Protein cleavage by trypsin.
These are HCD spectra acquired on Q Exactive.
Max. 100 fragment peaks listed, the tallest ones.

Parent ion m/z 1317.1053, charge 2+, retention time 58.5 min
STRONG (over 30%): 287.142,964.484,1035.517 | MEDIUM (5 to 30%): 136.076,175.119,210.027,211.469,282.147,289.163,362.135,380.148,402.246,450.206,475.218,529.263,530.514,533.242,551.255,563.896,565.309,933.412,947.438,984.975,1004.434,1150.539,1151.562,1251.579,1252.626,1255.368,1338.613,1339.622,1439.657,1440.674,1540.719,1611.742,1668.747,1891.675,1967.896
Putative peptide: [Acetyl]-MIYTDPTTGATTSTDAPSTNYLNR (99%)
PTMs: acetylation on the N-terminus
Formula: C111H173N29O43S
Error: -0.1 ppm
Bonds covered: 16 of 23
Observed mass: 2632.196 Da
Order not fixed by the main ion series: M1-I2, P6-G9, P17-N20
Peak annotations: immonium Y at 136.08, y1 at 175.12, b2 at 287.14, y2 at 289.16, y3 at 402.25, b3 at 450.21, int(PTTGAT) at 529.26, b4-18 at 533.24, b4 at 551.26, y4 at 565.31, y8 at 964.48, b9-18 at 1004.43, y9 at 1035.52, y10 at 1150.54, y11 at 1251.58, y12 at 1338.61, y12+i at 1339.62, y13 at 1439.66, y14 at 1540.72, y15 at 1611.74, y19 at 1967.90